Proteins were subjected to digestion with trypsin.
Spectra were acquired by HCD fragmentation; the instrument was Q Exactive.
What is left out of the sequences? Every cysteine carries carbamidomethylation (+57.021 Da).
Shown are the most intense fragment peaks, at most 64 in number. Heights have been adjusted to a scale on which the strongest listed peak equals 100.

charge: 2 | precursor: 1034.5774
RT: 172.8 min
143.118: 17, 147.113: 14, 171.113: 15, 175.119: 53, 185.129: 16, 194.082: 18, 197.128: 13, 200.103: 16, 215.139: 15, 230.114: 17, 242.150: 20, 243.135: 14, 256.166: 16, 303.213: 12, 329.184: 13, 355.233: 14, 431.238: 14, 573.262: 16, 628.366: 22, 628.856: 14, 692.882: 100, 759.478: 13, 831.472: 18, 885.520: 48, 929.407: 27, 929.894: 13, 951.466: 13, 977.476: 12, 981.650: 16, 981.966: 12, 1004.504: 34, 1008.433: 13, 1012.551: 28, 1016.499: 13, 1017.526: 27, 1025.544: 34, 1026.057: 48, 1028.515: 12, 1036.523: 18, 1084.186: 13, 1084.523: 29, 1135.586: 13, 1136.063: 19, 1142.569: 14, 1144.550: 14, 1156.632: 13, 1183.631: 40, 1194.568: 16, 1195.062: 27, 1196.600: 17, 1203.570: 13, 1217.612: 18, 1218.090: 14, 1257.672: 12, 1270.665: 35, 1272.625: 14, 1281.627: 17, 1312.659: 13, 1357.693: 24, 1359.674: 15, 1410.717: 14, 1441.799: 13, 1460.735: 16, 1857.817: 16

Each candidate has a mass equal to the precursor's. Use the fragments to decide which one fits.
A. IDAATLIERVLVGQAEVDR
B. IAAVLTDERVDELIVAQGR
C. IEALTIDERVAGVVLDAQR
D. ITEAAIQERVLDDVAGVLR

B; IAAVLTDERVDELIVAQGR. Matched b and y ions stand at 1 for A, 10 for B, 2 for C and 3 for D.

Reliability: 99%
Annotation: 175.119 (y1); 431.238 (y4); 885.520 (y8); 628.366 (y11++); 692.882 (y12++); 185.129 (b2); 256.166 (b3); 355.233 (b4); 1183.631 (b11); 1312.659 (b12); 1026.057 (p-NH3++); 242.150 (internal-AAV)